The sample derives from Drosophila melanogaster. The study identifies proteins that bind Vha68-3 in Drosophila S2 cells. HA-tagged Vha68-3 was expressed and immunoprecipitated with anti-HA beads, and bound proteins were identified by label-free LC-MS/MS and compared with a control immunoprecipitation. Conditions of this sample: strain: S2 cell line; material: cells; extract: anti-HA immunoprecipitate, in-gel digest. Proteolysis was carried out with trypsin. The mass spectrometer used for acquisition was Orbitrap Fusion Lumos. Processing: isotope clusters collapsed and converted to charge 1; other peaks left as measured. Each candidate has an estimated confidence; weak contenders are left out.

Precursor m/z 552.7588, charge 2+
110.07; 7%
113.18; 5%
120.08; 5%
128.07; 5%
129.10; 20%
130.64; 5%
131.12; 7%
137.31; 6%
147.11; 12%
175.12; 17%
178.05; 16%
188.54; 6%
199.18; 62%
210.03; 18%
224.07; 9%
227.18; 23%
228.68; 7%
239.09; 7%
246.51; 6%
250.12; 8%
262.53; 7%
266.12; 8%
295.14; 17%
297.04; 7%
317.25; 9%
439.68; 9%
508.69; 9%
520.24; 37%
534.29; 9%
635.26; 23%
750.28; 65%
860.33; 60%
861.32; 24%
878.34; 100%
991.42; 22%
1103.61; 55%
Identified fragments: 175.12 y1, 199.18 a2, 227.18 b2, 439.68 y7(2+), 635.26 y5, 750.28 y6, 860.33 y7-H2O, 861.32 y7-NH3, 878.34 y7, 991.42 y8
Best hit: ILQDDGQC(+57.02)R
Certainty: confident, 99%
Alternatives: nothing close
PTMs: carbamidomethylation on C8 | Formula: C43H73N15O17S | Monoisotopic mass: 1103.5030 Da | Precursor mass error: +0.1 ppm | Matched intensity: 57% | Cleavages seen: 5 of 8 | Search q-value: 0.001 | Neutral mass: 1103.503 Da | Stretches of unproven order: D5-C8